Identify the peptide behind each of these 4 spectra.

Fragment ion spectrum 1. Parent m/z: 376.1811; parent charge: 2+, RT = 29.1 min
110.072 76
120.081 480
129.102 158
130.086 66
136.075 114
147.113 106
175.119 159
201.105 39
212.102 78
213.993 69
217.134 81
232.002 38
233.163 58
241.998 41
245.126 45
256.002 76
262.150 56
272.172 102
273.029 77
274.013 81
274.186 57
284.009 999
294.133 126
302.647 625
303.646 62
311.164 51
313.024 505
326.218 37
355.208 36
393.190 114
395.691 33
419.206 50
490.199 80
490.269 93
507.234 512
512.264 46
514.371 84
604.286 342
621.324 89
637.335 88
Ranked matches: {"FPNMSR": 0.98}
Theoretical neutral mass: 750.3483 Da
Assignments:
110.072 76 unknown
120.081 480 Imm-F
129.102 158 unknown
130.086 66 unknown
136.075 114 unknown
147.113 106 unknown
175.119 159 y1
201.105 39 unknown
212.102 78 PN internal
213.993 69 unknown
217.134 81 a2
232.002 38 unknown
233.163 58 unknown
241.998 41 unknown
245.126 45 b2
256.002 76 unknown
262.150 56 y2
272.172 102 unknown
273.029 77 unknown
274.013 81 unknown
274.186 57 unknown
284.009 999 unknown
294.133 126 y5-17^2
302.647 625 y5^2
303.646 62 unknown
311.164 51 unknown
313.024 505 unknown
326.218 37 unknown
355.208 36 unknown
393.190 114 y3
395.691 33 unknown
419.206 50 unknown
490.199 80 unknown
490.269 93 unknown
507.234 512 y4
512.264 46 unknown
514.371 84 unknown
604.286 342 y5
621.324 89 unknown
637.335 88 unknown

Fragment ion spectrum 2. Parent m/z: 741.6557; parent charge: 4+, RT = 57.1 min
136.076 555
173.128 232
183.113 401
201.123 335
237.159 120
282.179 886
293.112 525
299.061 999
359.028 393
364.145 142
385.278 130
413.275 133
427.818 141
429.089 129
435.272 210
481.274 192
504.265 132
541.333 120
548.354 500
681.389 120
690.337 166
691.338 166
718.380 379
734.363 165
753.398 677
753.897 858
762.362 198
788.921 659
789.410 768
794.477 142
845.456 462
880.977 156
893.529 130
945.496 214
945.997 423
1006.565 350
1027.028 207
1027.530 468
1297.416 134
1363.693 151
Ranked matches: {"VTVIGAGITVYEALAAADELSKQDIFIR": 0.90}
Theoretical neutral mass: 2962.6015 Da
Assignments:
136.076 555 Imm-Y
173.128 232 a2
183.113 401 b2-18
201.123 335 b2
237.159 120 unknown
282.179 886 b3-18
293.112 525 YE internal
299.061 999 unknown
359.028 393 unknown
364.145 142 unknown
385.278 130 a4
413.275 133 b4
427.818 141 unknown
429.089 129 unknown
435.272 210 y3
481.274 192 unknown
504.265 132 unknown
541.333 120 b6
548.354 500 y4
681.389 120 unknown
690.337 166 unknown
691.338 166 unknown
718.380 379 unknown
734.363 165 unknown
753.398 677 y13^2
753.897 858 y13^2 13C
762.362 198 unknown
788.921 659 y14^2
789.410 768 y21^3
794.477 142 b9-18
845.456 462 y15^2
880.977 156 y16^2
893.529 130 b10-18
945.496 214 y17^2
945.997 423 y17^2 13C
1006.565 350 y8
1027.028 207 y18^2
1027.530 468 y18^2 13C
1297.416 134 unknown
1363.693 151 unknown

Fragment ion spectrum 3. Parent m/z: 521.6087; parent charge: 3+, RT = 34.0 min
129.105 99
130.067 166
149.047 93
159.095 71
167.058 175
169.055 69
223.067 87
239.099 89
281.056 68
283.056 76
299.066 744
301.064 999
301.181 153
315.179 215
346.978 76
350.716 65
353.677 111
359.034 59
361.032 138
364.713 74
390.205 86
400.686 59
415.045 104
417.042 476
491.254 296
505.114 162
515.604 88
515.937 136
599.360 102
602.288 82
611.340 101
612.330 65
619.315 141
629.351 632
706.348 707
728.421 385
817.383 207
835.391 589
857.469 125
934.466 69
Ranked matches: {"KINSWVESKTNEK": 0.90}
Theoretical neutral mass: 1561.8100 Da
Assignments:
129.105 99 y1-18
130.067 166 unknown
149.047 93 unknown
159.095 71 Imm-W
167.058 175 unknown
169.055 69 unknown
223.067 87 unknown
239.099 89 unknown
281.056 68 unknown
283.056 76 unknown
299.066 744 unknown
301.064 999 unknown
301.181 153 unknown
315.179 215 b5^2
346.978 76 unknown
350.716 65 unknown
353.677 111 unknown
359.034 59 unknown
361.032 138 unknown
364.713 74 b6^2
390.205 86 y3
400.686 59 unknown
415.045 104 unknown
417.042 476 unknown
491.254 296 y4
505.114 162 unknown
515.604 88 unknown
515.937 136 unknown
599.360 102 unknown
602.288 82 unknown
611.340 101 b5-18
612.330 65 b5-17
619.315 141 unknown
629.351 632 b5
706.348 707 unknown
728.421 385 b6
817.383 207 unknown
835.391 589 unknown
857.469 125 b7
934.466 69 unknown

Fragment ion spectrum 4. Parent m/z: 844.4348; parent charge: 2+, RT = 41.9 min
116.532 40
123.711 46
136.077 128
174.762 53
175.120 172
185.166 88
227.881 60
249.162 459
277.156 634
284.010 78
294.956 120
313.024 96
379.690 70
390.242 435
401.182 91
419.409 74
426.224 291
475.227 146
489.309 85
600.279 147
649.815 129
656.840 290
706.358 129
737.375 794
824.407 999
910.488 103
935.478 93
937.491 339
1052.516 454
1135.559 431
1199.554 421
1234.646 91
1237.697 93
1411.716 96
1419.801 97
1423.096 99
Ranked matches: {"YILVM[Oxidation]DISPVDNHR": 0.99}
Theoretical neutral mass: 1686.8399 Da
Assignments:
116.532 40 unknown
123.711 46 unknown
136.077 128 Imm-Y
174.762 53 unknown
175.120 172 y1
185.166 88 unknown
227.881 60 unknown
249.162 459 a2
277.156 634 b2
284.010 78 unknown
294.956 120 unknown
313.024 96 unknown
379.690 70 unknown
390.242 435 b3
401.182 91 unknown
419.409 74 unknown
426.224 291 y3
475.227 146 LVM[Oxidation]D internal
489.309 85 b4
600.279 147 y10^2
649.815 129 y11^2
656.840 290 unknown
706.358 129 y12^2
737.375 794 y6
824.407 999 y7
910.488 103 unknown
935.478 93 unknown
937.491 339 y8
1052.516 454 y9
1135.559 431 y10-64
1199.554 421 y10
1234.646 91 unknown
1237.697 93 unknown
1411.716 96 y12
1419.801 97 unknown
1423.096 99 unknown

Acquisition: The sample was prepared from Homo sapiens. The protease here was trypsin. Ion dissociation was performed by HCD.